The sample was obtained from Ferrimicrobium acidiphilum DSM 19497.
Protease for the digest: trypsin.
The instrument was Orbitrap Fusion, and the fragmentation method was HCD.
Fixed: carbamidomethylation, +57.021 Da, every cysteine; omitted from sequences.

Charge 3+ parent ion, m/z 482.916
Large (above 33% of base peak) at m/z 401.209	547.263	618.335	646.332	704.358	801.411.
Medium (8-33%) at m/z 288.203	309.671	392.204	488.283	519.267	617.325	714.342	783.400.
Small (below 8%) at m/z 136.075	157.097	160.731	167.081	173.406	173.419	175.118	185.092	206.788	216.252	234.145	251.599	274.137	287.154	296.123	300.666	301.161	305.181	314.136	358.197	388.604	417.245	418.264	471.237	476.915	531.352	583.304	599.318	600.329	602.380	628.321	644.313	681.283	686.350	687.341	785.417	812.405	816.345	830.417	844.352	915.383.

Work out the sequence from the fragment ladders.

The neutral mass of the precursor (m/z 482.916, 3+) is 1445.726 Da.

Start at 19.018 (water plus a proton) and follow the y series from the C-terminus:
y1 175.118: +156.100 = R
y2 288.203: +113.085 = L/I
y3 417.245: +129.042 = E
y4 488.283: +71.038 = A
y5 617.325: +129.042 = E
y6 704.358: +87.033 = S
y7 801.411: +97.053 = P
Whole peptide (MH+) minus the last y ion: 645.32 = a stretch of undetermined residues

b fragments, read from the N-terminus, starting with one proton (1.007):
b? 547.263: +546.256 = a stretch of undetermined residues
b? 646.332: +99.069 = V
b? 830.417: +184.085 = a gap (could be P + S, in either order)

So far the sequence reads <gap 546.256>VPSEAELR, with masses in place of the unread parts. L is written for L/I.

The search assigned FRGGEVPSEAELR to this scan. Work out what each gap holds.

FRGGE weighs 546.255, for the gap of 546.256.
Calculated mass 1445.726 Da; observed 1445.726 Da.

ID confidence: 0.99
Assigned peaks: 547.263 = b5, 646.332 = b6, 704.358 = y6, 401.209 = y7++, 801.411 = y7, 618.335 = a6, 488.283 = y4, 617.325 = y5, 783.400 = y7-H2O, 288.203 = y2, 392.204 = y7-H2O++, 519.267 = a5, 417.245 = y3, 185.092 = int. PS, 812.405 = b8-H2O, 175.118 = y1, 686.350 = y6-H2O, 599.318 = y5-H2O, 830.417 = b8, 476.915 = parent-H2O+++, 167.081 = int. PS-H2O, 296.123 = int. PSE-H2O, 157.097 = int. PS-CO, 274.137 = b5++, 287.154 = b2-NH3, 628.321 = b6-H2O, 314.136 = int. PSE